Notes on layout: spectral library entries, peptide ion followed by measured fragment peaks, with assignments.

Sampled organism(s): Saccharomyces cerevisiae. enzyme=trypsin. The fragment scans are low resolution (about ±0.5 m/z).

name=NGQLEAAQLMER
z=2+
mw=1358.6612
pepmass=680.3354
(261.20, 9)
(283.15, 20) <b3-NH3>
(284.16, 9)
(300.17, 68) <b3>
(301.16, 10)
(301.17, 14)
(302.18, 7)
(304.21, 20) <y2>
(313.23, 7)
(385.26, 10) <a4>
(396.23, 7) <b4-NH3>
(413.25, 28) <b4>
(413.29, 7)
(435.24, 21) <y3>
(447.27, 9)
(457.30, 29)
(504.78, 9)
(508.27, 11)
(514.30, 9) <a5>
(524.33, 8) <b5-H2O>
(525.28, 12) <b5-NH3>
(531.31, 10)
(542.30, 30) <b5>
(548.32, 42) <y4>
(574.84, 8)
(579.28, 12)
(585.84, 13)
(586.34, 16)
(596.30, 7)
(596.35, 7) <b6-NH3>
(606.34, 8)
(613.33, 15) <b6>
(618.27, 7)
(623.35, 12) <y11 2+>
(650.84, 10)
(662.86, 8)
(663.36, 9)
(667.33, 7) <b7-NH3>
(671.37, 15) <precursor-H2O 2+>
(671.87, 33)
(676.38, 58) <y5>
(677.39, 24) <y5 isotope>
(746.41, 10)
(747.40, 9)
(747.42, 99) <y6>
(748.42, 57) <y6 isotope>
(750.42, 7)
(784.43, 11) <a8>
(812.43, 15) <b8>
(816.49, 8)
(818.46, 57) <y7>
(819.45, 29) <y7 isotope>
(821.46, 9)
(849.46, 8)
(913.55, 20)
(926.52, 7)
(930.49, 12) <y8-NH3>
(947.49, 100) <y8>
(948.50, 43) <y8 isotope>
(949.50, 11)
(1060.58, 42) <y9>
(1061.56, 7) <y9 isotope>
(1061.59, 16)
(1062.59, 8)
Confidence: very strong

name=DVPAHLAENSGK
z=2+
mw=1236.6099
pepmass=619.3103
(252.20, 3)
(276.25, 4)
(307.18, 3)
(312.20, 4) <b3>
(313.20, 3)
(355.24, 3) <a4>
(376.26, 4)
(376.87, 5)
(393.26, 3)
(395.24, 3)
(405.25, 4) <y4>
(406.25, 4)
(420.29, 3)
(428.76, 11)
(451.76, 4)
(464.28, 4)
(464.78, 3)
(469.27, 4)
(484.31, 3)
(490.31, 3)
(492.29, 5) <a5>
(499.25, 3)
(503.30, 11) <b5-NH3 or y10-H2O 2+>
(503.79, 6)
(503.81, 3)
(507.33, 3)
(511.92, 3)
(512.30, 100) <y10 2+>
(512.81, 54)
(513.29, 5)
(513.30, 3)
(513.81, 6)
(520.29, 11) <b5>
(534.29, 5) <y5>
(559.23, 3)
(561.82, 4)
(561.84, 8) <y11 2+>
(562.34, 4)
(566.83, 5)
(569.29, 3)
(569.34, 3)
(605.32, 11) <y6>
(606.32, 4) <y6 isotope>
(606.34, 4)
(610.84, 5)
(633.37, 8) <b6>
(717.33, 3)
(718.41, 18) <y7>
(719.41, 3) <y7 isotope>
(733.40, 4)
(761.42, 3)
(762.42, 11)
(800.41, 4)
(806.45, 3)
(820.43, 4)
(855.47, 8) <y8>
(861.49, 3)
(926.51, 5) <y9>
(927.52, 3) <y9 isotope>
(1023.54, 4) <y10>
(1024.55, 12)
(1025.53, 3)
(1025.55, 4)
(1026.55, 3)
Confidence: very strong

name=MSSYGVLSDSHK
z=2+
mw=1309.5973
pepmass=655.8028
(223.15, 15)
(288.14, 23) <b3-H2O>
(290.16, 4)
(306.16, 15) <b3>
(308.17, 9)
(320.17, 10)
(350.17, 4)
(371.25, 14) <y3>
(389.22, 5)
(395.20, 20)
(406.22, 8)
(408.22, 4)
(421.76, 4) <y8 2+>
(423.20, 11)
(441.22, 13) <a4>
(442.22, 5)
(450.24, 5)
(466.27, 5)
(469.22, 5)
(476.26, 8)
(486.27, 10) <y4>
(487.27, 6)
(494.26, 12)
(494.28, 4) <y9-H2O 2+>
(495.27, 4)
(503.24, 4)
(503.29, 20) <y9 2+>
(503.80, 10)
(512.29, 7)
(526.24, 5) <b5>
(537.80, 15) <y10-H2O 2+>
(538.31, 15)
(540.28, 10)
(546.81, 31) <y10 2+>
(547.31, 10)
(555.29, 12) <y5-H2O>
(566.31, 4)
(573.30, 51) <y5>
(574.30, 27)
(575.31, 4)
(586.31, 5)
(590.32, 17) <y11 2+>
(590.83, 4)
(595.32, 4)
(597.31, 11) <a6>
(607.29, 8) <b6-H2O>
(623.33, 6)
(625.30, 5) <b6>
(637.83, 8)
(638.34, 9)
(646.84, 9) <precursor-H2O 2+>
(668.37, 22) <y6-H2O>
(686.38, 81) <y6>
(687.39, 41) <y6 isotope>
(715.39, 4)
(785.45, 29) <y7>
(786.45, 15) <y7 isotope>
(842.47, 100) <y8>
(843.48, 34) <y8 isotope>
(844.48, 11)
(1005.50, 4)
(1005.53, 12) <y9>
(1092.57, 19) <y10>
(1093.56, 5) <y10 isotope>
Confidence: very strong

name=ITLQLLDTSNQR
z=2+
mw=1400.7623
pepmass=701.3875
(242.19, 7)
(283.25, 8)
(303.22, 6) <y2>
(310.26, 27) <b3-H2O>
(311.26, 15)
(323.18, 14)
(328.26, 10) <b3>
(343.24, 10)
(345.29, 10)
(355.28, 7)
(400.24, 7) <y3-NH3>
(417.26, 13) <y3>
(435.28, 7)
(438.31, 8) <b4-H2O>
(439.27, 8)
(439.28, 10) <b4-NH3>
(456.32, 52) <b4>
(474.30, 10)
(480.26, 11)
(504.29, 6) <y4>
(527.28, 6)
(529.31, 9)
(529.32, 7)
(537.81, 6)
(537.82, 10) <y9 2+>
(538.32, 12)
(552.35, 10) <b5-NH3>
(552.38, 9)
(558.29, 7)
(558.73, 7)
(569.40, 28) <b5>
(570.40, 16)
(578.32, 11)
(578.84, 7)
(579.35, 8)
(582.31, 6)
(586.35, 11)
(588.40, 6) <y5-NH3>
(594.36, 15) <y10 2+>
(594.86, 9)
(605.34, 37) <y5>
(609.36, 6)
(615.39, 9)
(644.89, 9) <y11 2+>
(654.49, 6) <a6>
(665.44, 7) <b6-NH3>
(689.43, 6)
(692.42, 13) <precursor-H2O 2+>
(692.91, 7)
(693.42, 10)
(720.36, 100) <y6>
(721.36, 10) <y6 isotope>
(801.53, 7)
(805.43, 6)
(824.52, 35)
(825.52, 7)
(828.50, 18)
(833.45, 86) <y7>
(834.45, 48) <y7 isotope>
(946.53, 53) <y8>
(947.54, 18) <y8 isotope>
(1074.59, 12) <y9>
(1076.61, 8)
(1187.67, 12) <y10>
Confidence: very strong